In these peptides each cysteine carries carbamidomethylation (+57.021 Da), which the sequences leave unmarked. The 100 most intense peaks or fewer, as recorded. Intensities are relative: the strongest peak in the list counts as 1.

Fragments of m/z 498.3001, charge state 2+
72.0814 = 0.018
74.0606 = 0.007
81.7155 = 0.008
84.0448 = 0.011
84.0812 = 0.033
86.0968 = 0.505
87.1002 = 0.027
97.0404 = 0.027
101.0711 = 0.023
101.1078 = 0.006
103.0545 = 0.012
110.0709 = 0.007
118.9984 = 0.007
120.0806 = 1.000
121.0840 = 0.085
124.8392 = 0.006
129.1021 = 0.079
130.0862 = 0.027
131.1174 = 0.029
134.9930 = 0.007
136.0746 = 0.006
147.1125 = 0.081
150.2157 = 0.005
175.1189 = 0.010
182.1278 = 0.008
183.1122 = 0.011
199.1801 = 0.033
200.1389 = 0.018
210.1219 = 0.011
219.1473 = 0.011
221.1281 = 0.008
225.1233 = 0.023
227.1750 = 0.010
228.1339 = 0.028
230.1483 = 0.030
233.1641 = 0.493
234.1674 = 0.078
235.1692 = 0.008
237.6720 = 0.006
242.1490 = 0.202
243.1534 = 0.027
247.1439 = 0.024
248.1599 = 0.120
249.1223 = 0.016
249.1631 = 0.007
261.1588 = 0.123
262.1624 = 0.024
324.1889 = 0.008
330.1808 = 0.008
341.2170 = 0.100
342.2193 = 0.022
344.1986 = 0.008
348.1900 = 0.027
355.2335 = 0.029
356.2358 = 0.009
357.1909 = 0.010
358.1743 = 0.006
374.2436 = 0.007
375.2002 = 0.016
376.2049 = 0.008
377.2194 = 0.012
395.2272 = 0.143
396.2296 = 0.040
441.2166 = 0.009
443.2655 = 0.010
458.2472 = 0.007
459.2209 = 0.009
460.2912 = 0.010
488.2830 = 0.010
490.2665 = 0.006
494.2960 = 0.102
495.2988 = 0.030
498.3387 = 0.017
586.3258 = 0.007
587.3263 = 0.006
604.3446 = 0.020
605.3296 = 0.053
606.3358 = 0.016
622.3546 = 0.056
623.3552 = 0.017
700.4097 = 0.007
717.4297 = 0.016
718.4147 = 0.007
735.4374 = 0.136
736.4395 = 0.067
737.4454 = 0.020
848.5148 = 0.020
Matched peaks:
mz,ion
72.0814,Imm-V
74.0606,Imm-T
84.0448,Imm-Q-17
84.0812,Imm-K-17
86.0968,Imm-L/I
87.1002,Imm-L/I 13C
101.0711,Imm-Q
101.1078,Imm-K
120.0806,Imm-F
121.0840,Imm-F 13C
129.1021,y1-18
130.0862,y1-17
147.1125,y1
199.1801,int(LL-28)
200.1389,int(QV-28)
219.1473,int(VF-28)
221.1281,int(FT-28)
227.1750,int(LL)
228.1339,int(QV)
230.1483,y2-18
233.1641,a2
234.1674,a2 13C
235.1692,a2 13C2
242.1490,int(LQ)
243.1534,int(LQ) 13C
247.1439,int(VF)
248.1599,y2
249.1223,int(FT)
249.1631,y2 13C
261.1588,b2
262.1624,b2 13C
330.1808,int(VFT-18)
341.2170,int(LQV)
342.2193,int(LQV) 13C
348.1900,int(VFT)
355.2335,int(LLQ)
356.2358,int(LLQ) 13C
374.2436,b3
375.2002,int(QVF)
376.2049,int(QVF) 13C
377.2194,y3-18
395.2272,y3
396.2296,y3 13C
488.2830,int(LQVF)
494.2960,y4
495.2988,y4 13C
604.3446,y5-18
605.3296,y5-17
606.3358,y5-17 13C
622.3546,y5
623.3552,y5 13C
717.4297,y6-18
718.4147,y6-17
735.4374,y6
736.4395,y6 13C
737.4454,y6 13C2
848.5148,y7
Best candidate: FLLQVFTK
ID confidence: 0.99
Alternative assignments: none close
Modifications: none | Calculated monoisotopic mass: 994.5852 Da | Precursor mass error: +0.5 ppm | Matched intensity: 93% | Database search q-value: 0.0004 | Measured neutral mass: 994.586 Da

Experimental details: The sample was obtained from Homo sapiens. Experimental condition: run type: fraction series; strain: 143B osteosarcoma-derived cybrid; genotype: lacking mitochondrial MT-CO1 (Cox1); extract: blue-native gel slice, in-gel tryptic digest; fraction: 31. The protease used was trypsin. Spectra were acquired by HCD fragmentation; the instrument was Q Exactive.